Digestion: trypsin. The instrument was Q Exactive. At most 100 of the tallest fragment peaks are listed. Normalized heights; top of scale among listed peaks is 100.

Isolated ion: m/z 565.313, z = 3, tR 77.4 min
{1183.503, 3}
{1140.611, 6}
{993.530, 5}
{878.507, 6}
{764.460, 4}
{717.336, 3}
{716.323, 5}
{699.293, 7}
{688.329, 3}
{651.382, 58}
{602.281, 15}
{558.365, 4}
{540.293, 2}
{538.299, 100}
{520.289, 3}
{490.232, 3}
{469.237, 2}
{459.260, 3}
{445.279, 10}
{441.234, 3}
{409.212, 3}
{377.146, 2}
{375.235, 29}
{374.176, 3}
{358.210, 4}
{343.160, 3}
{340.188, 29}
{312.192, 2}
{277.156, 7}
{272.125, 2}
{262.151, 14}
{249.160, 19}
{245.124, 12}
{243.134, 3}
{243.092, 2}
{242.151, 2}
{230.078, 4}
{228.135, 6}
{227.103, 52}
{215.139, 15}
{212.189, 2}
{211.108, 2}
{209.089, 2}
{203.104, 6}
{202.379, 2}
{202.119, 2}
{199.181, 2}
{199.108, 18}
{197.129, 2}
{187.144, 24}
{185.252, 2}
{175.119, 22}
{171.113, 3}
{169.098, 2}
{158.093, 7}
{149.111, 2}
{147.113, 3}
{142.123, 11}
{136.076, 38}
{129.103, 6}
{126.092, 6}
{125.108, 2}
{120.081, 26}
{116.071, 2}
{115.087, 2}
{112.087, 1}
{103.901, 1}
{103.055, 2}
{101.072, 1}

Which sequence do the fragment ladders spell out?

The neutral mass is 1692.917 Da for the 3+ precursor at m/z 565.313.

The y ladder begins at 19.018 (water plus a proton) and is read from the C-terminus:
y1 175.119: +156.101 = R
y2 262.151: +87.032 = S
y3 375.235: +113.084 = L/I
y4 538.299: +163.064 = Y
y5 651.382: +113.083 = L/I
y6 764.460: +113.078 = L/I
y7 878.507: +114.047 = N
y8 993.530: +115.023 = D
y9 1140.611: +147.081 = F
End of the y ladder to MH+: 553.31 = an unresolved gap

b-ion ladder, read starting at the N-terminus, from a single proton (1.007):
b2 215.139: +214.132 = maybe L/I + T; order not shown
b3 312.192: +97.053 = P
b4 441.234: +129.042 = E

Between the cleavages of b 441.234 and y 1140.611, by the precursor mass: 113.09 = L/I

Reading, N- to C-terminus: [gap 214.132]PELFDNLLYLSR (unresolved stretches are given as masses). L = Leu or Ile.

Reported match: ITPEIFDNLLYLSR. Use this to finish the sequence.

IT weighs 214.132, for the gap of 214.132.
The whole peptide comes to 1692.909 Da, against 1692.917 measured.

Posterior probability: 99%
Peak annotations:
  112.087 imm R-NH3
  120.081 imm F
  136.076 imm Y
  158.093 y(1)-NH3
  171.113 internal TP-CO
  175.119 y(1)
  187.144 a(2)
  197.129 b(2)-H2O
  199.108 internal TP
  215.139 b(2)
  227.103 internal PE
  228.135 internal NL
  230.078 internal DN
  243.134 internal EI
  245.124 y(2)-NH3
  249.160 internal LY-CO
  262.151 y(2)
  277.156 internal LY
  312.192 b(3)
  340.188 internal PEI
  343.160 internal DNL
  358.210 y(3)-NH3
  375.235 y(3)
  377.146 internal FDN
  441.234 b(4)
  490.232 internal IFDN
  520.289 y(4)-H2O
  538.299 y(4)
  602.281 internal PEIFD
  651.382 y(5)
  716.323 internal PEIFDN
  764.460 y(6)
  878.507 y(7)
  993.530 y(8)
  1140.611 y(9)